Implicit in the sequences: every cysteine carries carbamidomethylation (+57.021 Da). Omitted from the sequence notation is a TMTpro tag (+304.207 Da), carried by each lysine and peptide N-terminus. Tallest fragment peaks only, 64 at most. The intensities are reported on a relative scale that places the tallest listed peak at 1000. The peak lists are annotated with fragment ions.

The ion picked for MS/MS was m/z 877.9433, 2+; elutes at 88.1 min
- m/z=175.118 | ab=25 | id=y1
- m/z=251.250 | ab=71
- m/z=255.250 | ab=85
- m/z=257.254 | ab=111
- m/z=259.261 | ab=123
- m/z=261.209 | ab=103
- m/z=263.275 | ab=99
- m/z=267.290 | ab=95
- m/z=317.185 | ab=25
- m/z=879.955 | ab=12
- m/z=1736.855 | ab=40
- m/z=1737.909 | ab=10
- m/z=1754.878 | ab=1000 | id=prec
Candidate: NAQCTSVSWELR (weak)

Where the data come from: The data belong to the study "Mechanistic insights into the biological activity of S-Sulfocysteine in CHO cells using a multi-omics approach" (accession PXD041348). Organism of origin: Cricetulus griseus. Recorded for this sample: run type: fraction series; strain: CHO-K1 GS; material: cells; extract: tryptic peptides, high pH reversed-phase fraction; fraction: fraction 3. Digestion protease: trypsin. Data were collected on timsTOF Pro.